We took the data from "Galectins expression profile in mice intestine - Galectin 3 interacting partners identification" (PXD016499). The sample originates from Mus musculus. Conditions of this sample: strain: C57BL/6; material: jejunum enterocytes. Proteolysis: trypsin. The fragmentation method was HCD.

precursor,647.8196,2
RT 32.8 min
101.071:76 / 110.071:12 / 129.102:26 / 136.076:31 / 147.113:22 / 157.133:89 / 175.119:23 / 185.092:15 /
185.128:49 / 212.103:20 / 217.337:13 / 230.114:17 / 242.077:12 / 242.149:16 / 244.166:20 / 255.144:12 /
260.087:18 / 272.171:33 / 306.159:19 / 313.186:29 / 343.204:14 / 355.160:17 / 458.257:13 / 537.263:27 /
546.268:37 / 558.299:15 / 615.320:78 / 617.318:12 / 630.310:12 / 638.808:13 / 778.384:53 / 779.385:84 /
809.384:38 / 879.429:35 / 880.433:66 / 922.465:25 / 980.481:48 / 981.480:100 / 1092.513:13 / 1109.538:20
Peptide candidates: {"N[Deamidated]GSLIC[Carbamidomethyl]TASKDK": "85%", "something else": "15%"}
Mods: deamidation on N1 and carbamidomethylation on C6; Formula: C52H91N15O21S; Calculated monoisotopic mass: 1293.6235 Da; Cleavages seen: 4 of 11; Protein: Coronin-1C (Coro1c, Q9WUM4); Location: 185-196; Taxon: Mus musculus
Labelled peaks: 129.102 y1-H2O; 147.113 y1; 242.077 b3-H2O; 260.087 b3; 355.160 b4-H2O; 638.808 precursor-H2O(2+); 809.384 y7; 922.465 y8